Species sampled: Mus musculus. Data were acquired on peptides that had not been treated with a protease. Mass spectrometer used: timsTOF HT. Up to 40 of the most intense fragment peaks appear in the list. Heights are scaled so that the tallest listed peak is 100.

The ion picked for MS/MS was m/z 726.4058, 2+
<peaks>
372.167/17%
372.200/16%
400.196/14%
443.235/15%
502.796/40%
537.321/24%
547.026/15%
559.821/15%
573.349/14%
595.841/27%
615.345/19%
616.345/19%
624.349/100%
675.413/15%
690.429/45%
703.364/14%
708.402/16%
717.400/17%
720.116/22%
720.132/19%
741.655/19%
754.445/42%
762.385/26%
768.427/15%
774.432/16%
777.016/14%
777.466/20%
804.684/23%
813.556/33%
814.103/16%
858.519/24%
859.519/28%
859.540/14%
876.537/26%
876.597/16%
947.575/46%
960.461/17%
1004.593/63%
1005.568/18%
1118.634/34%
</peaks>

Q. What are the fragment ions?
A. y8 (762.385), b6 (690.429), b7 (777.466), b8 (876.537), b9 (947.575), b10 (1004.593), b10^2 (502.796), b11^2 (595.841), b12^2 (624.349), b8-H2O (858.519), b8-NH3 (859.519), b12-H2O^2 (615.345), parent-H2O^2 (717.400), internal AGWG (372.167)

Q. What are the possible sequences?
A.
- VINHIISVAGWGVS, 99%